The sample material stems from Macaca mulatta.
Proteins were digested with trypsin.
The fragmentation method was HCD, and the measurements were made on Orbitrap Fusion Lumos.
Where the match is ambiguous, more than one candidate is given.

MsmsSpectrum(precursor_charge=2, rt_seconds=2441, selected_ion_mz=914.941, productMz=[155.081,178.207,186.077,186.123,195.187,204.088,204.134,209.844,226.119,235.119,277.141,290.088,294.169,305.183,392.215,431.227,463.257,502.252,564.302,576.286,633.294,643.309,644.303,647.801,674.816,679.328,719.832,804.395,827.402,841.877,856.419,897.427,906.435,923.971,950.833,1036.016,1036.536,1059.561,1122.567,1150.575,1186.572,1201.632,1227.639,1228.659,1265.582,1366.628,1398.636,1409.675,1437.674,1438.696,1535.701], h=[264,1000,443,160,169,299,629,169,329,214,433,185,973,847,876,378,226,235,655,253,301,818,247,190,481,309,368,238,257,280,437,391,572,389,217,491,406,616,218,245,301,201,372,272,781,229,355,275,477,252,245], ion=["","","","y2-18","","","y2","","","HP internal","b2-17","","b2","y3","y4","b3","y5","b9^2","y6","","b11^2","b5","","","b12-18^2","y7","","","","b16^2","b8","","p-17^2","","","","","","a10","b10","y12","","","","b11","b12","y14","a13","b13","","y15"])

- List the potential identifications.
  * HRHPDAAAFFDTASTGK	99%

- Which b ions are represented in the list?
  b2, b3, b5, b8, b9, b10, b11, b12, b13 and b16.

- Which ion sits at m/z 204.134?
  m/z 204.134 = y2; the last 2 residues (GK), charge 1+.

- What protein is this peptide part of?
  Fibrinogen alpha chain (EGK_16176, G7MS63), residues 491 to 507 (other genes whose proteins hold it: 2).